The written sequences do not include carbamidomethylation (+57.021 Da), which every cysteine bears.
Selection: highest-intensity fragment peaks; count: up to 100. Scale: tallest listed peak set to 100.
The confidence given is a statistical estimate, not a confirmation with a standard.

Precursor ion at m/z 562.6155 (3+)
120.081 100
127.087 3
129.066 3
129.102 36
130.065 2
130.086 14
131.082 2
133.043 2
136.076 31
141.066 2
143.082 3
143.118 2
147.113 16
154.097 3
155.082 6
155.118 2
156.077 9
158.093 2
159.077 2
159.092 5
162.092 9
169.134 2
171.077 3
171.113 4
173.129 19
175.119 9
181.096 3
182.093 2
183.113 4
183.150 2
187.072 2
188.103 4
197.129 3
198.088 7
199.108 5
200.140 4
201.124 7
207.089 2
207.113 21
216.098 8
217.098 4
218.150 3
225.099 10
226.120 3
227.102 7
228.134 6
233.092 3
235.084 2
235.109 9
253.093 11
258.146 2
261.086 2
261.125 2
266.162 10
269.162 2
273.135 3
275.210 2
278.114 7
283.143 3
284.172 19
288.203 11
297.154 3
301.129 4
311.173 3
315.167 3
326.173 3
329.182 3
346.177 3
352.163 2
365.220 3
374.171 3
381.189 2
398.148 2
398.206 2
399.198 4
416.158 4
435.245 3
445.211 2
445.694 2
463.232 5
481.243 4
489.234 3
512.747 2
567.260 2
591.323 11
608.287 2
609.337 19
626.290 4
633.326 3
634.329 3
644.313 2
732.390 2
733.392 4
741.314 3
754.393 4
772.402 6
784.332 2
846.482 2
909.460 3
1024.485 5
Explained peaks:
m/z 120.08: immonium F
m/z 129.10: y1-H2O
m/z 130.09: y1-NH3
m/z 136.08: immonium Y
m/z 147.11: y1
m/z 173.13: internal SI-CO
m/z 183.11: internal SI-H2O
m/z 188.10: internal NT-CO
m/z 198.09: internal NT-H2O
m/z 200.14: internal IN-CO
m/z 201.12: internal SI
m/z 207.11: a2
m/z 216.10: internal NT
m/z 217.10: b2-H2O
m/z 225.10: internal DH-CO
m/z 228.13: internal IN
m/z 235.11: b2
m/z 253.09: internal DH
m/z 261.13: internal YP
m/z 266.16: y2-H2O
m/z 273.14: internal HY-CO
m/z 284.17: y2
m/z 297.15: internal SIN-H2O
m/z 301.13: internal HY
m/z 311.17: internal INT-H2O
m/z 315.17: internal SIN
m/z 326.17: internal PLD
m/z 329.18: internal INT
m/z 352.16: internal VDH
m/z 381.19: y3-H2O
m/z 399.20: y3
m/z 416.16: internal DHY
m/z 445.21: b4-NH3
m/z 463.23: internal PLDH
m/z 489.23: internal YPLD
m/z 512.75: y8++
m/z 591.32: y5-H2O
m/z 609.34: y5
m/z 754.39: y6-H2O
m/z 772.40: y6
m/z 909.46: y7
m/z 1024.49: y8
Sequences that fit:
  FSINTVDHYPLDHK (almost certain)
Mods: none
Theoretical neutral mass: 1684.8209 Da
Precursor mass error: +2.2 ppm
Share of listed intensity explained: 69%
Backbone bonds with an ion: 8 of 13
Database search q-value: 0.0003
Protein: Treponemal membrane protein, putative (TDE_2432, Q73JI6)
Organism: Treponema denticola

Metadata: The sample material stems from Treponema denticola ATCC 35405. Experimental condition: strain: ATCC 35405. Enzyme used for proteolysis: trypsin. Recorded with HCD fragmentation (instrument: Q Exactive).